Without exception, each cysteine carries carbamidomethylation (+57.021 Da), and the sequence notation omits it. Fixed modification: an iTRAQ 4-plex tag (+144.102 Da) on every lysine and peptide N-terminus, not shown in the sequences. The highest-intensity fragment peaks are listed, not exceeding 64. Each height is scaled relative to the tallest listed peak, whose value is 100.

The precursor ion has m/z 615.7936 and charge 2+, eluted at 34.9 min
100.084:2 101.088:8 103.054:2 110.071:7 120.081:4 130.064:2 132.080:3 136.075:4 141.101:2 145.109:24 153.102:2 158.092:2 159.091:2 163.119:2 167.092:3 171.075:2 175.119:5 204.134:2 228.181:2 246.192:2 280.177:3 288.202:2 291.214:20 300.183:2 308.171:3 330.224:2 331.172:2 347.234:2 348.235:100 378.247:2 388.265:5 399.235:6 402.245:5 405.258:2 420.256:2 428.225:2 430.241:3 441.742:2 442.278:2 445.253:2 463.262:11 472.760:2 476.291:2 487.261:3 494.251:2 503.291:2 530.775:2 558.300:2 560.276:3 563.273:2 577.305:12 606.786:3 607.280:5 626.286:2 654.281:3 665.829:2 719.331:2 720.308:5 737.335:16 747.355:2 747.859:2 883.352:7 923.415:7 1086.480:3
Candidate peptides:
- YWCNDGK, 0.99
Theoretical neutral mass: 1229.5743 Da; Mass error: -1.3 ppm; Explained intensity: 68%; Bond coverage: 6 of 6; Species: Homo sapiens
Fragment ions: Y immonium (136.075), cleaved tag (145.109), W immonium (159.091), a_1 (280.177), y_1 (291.214), b_1 (308.171), y_2-H2O (330.224), y_2 (348.235), y_3-H2O (445.253), y_3 (463.262), b_2 (494.251), y_4-NH3 (560.276), y_4 (577.305), p-H2O^2 (606.786), p-NH3^2 (607.280), a_3 (626.286), b_3 (654.281), y_5-H2O (719.331), y_5-NH3 (720.308), y_5 (737.335), b_5 (883.352), y_6 (923.415)

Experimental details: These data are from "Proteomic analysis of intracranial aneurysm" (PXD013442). Taxonomy: Homo sapiens. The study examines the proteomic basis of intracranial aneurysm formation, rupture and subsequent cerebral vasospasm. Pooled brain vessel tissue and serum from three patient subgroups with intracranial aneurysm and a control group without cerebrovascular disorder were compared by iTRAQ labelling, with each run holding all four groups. The proteins were cleaved with trypsin. Tandem mass spectra were obtained on LTQ Orbitrap by means of HCD fragmentation.